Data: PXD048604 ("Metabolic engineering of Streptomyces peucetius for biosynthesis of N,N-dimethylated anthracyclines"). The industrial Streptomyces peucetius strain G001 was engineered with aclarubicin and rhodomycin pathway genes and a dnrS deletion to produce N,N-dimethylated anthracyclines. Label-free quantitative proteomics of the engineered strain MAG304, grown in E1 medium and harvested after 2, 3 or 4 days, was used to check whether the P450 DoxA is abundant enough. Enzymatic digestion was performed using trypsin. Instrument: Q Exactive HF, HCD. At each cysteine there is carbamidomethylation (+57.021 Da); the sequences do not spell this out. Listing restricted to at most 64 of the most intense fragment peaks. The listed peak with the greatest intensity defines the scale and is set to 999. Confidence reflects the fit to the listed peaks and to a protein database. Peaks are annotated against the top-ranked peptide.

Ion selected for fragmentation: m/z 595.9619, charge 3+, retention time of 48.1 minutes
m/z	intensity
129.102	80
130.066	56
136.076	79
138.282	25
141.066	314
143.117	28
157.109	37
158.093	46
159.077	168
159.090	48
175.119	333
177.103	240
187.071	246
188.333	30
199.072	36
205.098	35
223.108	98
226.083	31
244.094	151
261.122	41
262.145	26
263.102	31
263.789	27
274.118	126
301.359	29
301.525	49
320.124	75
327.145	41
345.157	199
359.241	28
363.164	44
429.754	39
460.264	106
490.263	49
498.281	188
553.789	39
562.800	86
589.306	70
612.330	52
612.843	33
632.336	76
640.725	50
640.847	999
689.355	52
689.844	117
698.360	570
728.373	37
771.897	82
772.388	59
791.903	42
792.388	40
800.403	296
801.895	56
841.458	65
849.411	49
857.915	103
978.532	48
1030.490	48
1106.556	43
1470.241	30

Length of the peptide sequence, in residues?
Residue count: 15.

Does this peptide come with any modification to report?
None.

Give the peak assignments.
175.119 y1; 460.264 y3; 589.306 y4; 429.754 y6^2; 498.281 y7^2; 562.800 y8^2; 612.330 y9^2; 640.847 y10^2; 698.360 y11^2; 771.897 y12^2; 800.403 y13^2; 857.915 y14^2; 187.071 b2; 244.094 b3; 157.109 y1-H2O; 158.093 y1-NH3; 728.373 y5-NH3; 841.458 y6-NH3; 978.532 y7-NH3; 553.789 y8-H2O^2; 632.336 y10-NH3^2; 689.355 y11-H2O^2; 689.844 y11-NH3^2; 791.903 y13-NH3^2; 849.411 y14-NH3^2; 226.083 b3-H2O; 159.077 a2; 177.103 int. GF-CO; 205.098 int. GF; 263.102 int. FD; 320.124 int. DGF; 159.090 imm W

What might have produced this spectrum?
ADGFDGVEHLREWVR
Confidence: 0.99

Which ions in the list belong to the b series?
b2 and b3.

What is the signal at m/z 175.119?
At m/z 175.119 the ion is y1, which denotes the last residue (R), charge 1+.

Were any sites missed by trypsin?
Yes: after R11 (1 in all).

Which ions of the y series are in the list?
y1, y3, y4, y6, y7, y8, y9, y10, y11, y12, y13 and y14.